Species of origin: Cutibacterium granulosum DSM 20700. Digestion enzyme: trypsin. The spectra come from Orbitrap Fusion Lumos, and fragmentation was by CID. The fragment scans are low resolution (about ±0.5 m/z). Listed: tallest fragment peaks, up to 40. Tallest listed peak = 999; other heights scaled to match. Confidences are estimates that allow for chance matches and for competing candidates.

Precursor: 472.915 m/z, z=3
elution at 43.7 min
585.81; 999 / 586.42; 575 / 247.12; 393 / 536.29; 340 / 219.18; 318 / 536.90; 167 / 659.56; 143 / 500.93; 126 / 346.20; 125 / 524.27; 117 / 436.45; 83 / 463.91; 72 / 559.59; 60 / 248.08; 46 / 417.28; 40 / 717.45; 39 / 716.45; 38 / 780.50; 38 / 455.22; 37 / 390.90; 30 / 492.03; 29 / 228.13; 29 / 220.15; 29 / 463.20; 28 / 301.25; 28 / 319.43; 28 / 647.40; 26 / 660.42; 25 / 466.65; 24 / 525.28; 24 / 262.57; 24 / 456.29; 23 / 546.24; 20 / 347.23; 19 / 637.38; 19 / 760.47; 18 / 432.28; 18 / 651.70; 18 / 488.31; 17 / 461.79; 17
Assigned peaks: y4+ at 524.27; y5+ at 637.38; y7++ at 436.45; y8++ at 500.93; y9++ at 536.29; y10++ at 585.81; y11++ at 659.56; b2+ at 247.12; b3+ at 346.20; b4+ at 417.28; b5+ at 546.24; b7+ at 780.50; a2+ at 219.18; y4+ M+1 at 525.28
Likeliest peptide: VFVAEAYLPHDR
ID confidence: very strong
Modifications: none
Calculated mass: 1415.7197 Da
Bond coverage: 7 of 11
Organism: Cutibacterium granulosum
Observed mass: 1415.723 Da
Residues the ladder does not order: A6-Y7, P9-R12